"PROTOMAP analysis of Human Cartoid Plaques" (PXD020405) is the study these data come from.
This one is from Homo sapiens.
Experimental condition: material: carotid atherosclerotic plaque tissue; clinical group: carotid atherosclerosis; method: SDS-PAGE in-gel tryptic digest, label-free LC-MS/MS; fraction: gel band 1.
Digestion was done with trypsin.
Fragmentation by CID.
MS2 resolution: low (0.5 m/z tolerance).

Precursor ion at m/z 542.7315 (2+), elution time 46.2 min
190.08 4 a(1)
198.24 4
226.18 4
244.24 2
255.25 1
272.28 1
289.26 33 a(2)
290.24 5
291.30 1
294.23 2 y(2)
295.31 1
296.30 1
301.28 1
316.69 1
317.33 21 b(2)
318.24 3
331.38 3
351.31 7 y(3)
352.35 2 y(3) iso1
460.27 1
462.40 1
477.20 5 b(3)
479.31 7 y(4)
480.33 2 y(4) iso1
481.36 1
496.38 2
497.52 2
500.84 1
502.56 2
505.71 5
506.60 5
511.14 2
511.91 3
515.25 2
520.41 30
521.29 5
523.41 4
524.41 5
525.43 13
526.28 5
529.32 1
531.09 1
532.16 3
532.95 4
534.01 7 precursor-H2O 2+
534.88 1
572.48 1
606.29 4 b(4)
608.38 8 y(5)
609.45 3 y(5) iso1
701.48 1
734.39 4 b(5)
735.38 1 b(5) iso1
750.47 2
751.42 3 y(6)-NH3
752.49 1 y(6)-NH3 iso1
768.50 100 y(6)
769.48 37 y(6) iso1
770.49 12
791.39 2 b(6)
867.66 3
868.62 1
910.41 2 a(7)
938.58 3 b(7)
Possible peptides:
#1 (+57.02)-C(+57.02)VC(+57.02)EQGFK (highly likely)
Intensity explained: 63%; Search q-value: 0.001; Source protein: Tenascin (TNC, P24821); Protein's organism: Homo sapiens; Precursor neutral mass: 1083.448 Da; Order not shown by the fragments: C1-V2